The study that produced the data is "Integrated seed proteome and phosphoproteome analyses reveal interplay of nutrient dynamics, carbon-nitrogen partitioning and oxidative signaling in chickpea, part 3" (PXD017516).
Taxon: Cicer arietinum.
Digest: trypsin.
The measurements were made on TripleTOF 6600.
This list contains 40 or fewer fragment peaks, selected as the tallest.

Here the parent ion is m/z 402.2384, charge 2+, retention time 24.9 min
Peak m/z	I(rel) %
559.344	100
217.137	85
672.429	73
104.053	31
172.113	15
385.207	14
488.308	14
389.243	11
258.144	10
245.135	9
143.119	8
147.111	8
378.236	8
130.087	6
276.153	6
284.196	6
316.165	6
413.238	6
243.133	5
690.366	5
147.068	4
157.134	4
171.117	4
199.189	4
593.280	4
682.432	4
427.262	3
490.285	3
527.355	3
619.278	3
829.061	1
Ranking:
  MLAVLEK | confident, 99%
Modified residues: none; Molecular formula: C36H66N8O10S; Monoisotopic mass: 802.4623 Da; Precursor error: -0.0 ppm; Explained intensity: 82%; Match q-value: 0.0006; Taxon: Cicer arietinum; Order not shown by the fragments: none
Fragment matches: imm(M) (104.053); y1-NH3 (130.087); y1 (147.111); a2 (217.137); int LE (243.133); b2 (245.135); y2-H2O (258.144); y2 (276.153); int LAV (284.196); b3 (316.165); y3 (389.243); int AVLE (413.238); y4 (488.308); y5 (559.344); y6 (672.429)